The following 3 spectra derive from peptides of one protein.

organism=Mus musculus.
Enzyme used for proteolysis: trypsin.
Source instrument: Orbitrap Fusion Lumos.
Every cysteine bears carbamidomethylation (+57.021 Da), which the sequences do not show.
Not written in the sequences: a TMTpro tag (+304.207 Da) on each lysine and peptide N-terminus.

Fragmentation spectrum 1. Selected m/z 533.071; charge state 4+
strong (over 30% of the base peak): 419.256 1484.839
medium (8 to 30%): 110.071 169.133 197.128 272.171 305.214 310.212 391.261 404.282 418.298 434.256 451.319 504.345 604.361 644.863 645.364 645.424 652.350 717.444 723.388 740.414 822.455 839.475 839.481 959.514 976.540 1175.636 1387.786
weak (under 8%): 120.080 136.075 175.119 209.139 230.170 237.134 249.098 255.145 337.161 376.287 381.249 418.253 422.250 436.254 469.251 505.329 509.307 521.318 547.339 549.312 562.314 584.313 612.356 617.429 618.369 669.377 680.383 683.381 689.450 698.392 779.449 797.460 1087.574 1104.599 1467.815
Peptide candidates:
- NLLPVLAQHVAGPSRPR	99%
Interpreted peaks: {"y1": 175.119, "y2": 272.171, "y5": 612.356, "y6": 669.377, "y7": 740.414, "y8": 839.481, "y9": 976.540, "y10": 1104.599, "y11": 1175.636, "y12++": 644.863, "y13": 1387.786, "y14": 1484.839, "b1": 419.256, "b3": 645.424, "y2-NH3": 255.145, "y6-NH3": 652.350, "y7-NH3": 723.388, "y8-NH3": 822.455, "y9-NH3": 959.514, "y10-NH3": 1087.574, "y14-NH3": 1467.815, "a1": 391.261, "a2": 504.345, "a3": 617.429, "PV-CO internal": 169.133, "PV internal": 197.128, "HV-CO internal": 209.139, "HV internal": 237.134, "LPV internal": 310.212, "AQH internal": 337.161, "PVLA internal": 381.249, "PVLAQ internal": 509.307, "H immonium": 110.071, "cleaved tag": 305.214, "y12++ M+1": 645.364}

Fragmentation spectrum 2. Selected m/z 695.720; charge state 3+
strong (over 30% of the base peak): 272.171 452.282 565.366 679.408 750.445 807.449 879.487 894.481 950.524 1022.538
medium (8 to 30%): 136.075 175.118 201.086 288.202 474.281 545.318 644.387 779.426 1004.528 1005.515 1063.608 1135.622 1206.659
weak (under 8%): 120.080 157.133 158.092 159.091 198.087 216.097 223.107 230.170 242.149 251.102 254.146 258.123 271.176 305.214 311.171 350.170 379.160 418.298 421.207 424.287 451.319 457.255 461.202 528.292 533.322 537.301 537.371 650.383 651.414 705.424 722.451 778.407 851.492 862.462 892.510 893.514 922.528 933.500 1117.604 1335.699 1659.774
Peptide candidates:
- FLNAEALQSYVAWLR	99%
Interpreted peaks: {"y1": 175.118, "y2": 288.202, "y3": 474.281, "y4": 545.318, "y5": 644.387, "y6": 807.449, "y7": 894.481, "y8": 1022.538, "y9": 1135.622, "y10": 1206.659, "y11": 1335.699, "b1": 452.282, "b2": 565.366, "b3": 679.408, "b4": 750.445, "b5": 879.487, "b6": 950.524, "b7": 1063.608, "y1-NH3": 158.092, "y2-NH3": 271.176, "y3-NH3": 457.255, "y4-NH3": 528.292, "y8-H2O": 1004.528, "y8-NH3": 1005.515, "y9-H2O": 1117.604, "b5-NH3": 862.462, "b6-NH3": 933.500, "a1": 424.287, "a2": 537.371, "a3": 651.414, "a4": 722.451, "a5": 851.492, "a6": 922.528, "QS-H2O internal": 198.087, "AE internal": 201.086, "QS internal": 216.097, "SY-CO internal": 223.107, "LQ internal": 242.149, "SY internal": 251.102, "AW internal": 258.123, "SYV internal": 350.170, "QSY internal": 379.160, "SYVA internal": 421.207, "F immonium": 120.080, "Y immonium": 136.075, "W immonium": 159.091, "cleaved tag": 305.214}

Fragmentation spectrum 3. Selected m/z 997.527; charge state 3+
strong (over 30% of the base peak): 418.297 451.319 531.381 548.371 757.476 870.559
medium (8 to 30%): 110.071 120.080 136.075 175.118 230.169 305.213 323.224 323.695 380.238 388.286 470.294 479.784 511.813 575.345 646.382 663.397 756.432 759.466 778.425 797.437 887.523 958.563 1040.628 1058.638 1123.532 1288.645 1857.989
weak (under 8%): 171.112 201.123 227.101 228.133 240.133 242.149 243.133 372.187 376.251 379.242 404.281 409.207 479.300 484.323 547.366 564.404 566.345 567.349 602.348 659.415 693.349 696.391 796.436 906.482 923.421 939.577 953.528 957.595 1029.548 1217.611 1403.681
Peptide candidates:
- IIPEISTYVGTFLEGCQDDPK	99%
Interpreted peaks: {"y1": 451.319, "y2": 548.371, "y3": 663.397, "y4": 778.425, "y5": 906.482, "y7": 1123.532, "b1": 418.297, "b2": 531.381, "b4": 757.476, "b5": 870.559, "b6": 957.595, "b7": 1058.638, "b6-H2O": 939.577, "b7-H2O": 1040.628, "IS internal": 201.123, "PE internal": 227.101, "EI internal": 243.133, "F immonium": 120.080, "Y immonium": 136.075, "cleaved tag": 305.213}

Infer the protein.
Myb-binding protein 1A (Mybbp1a, Q7TPV4).

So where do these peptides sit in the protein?
IIPEISTYVGTFLEGCQDDPK (346-366), FLNAEALQSYVAWLR (395-409), NLLPVLAQHVAGPSRPR (1006-1022).

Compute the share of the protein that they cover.
53 out of 1344 residues (4%).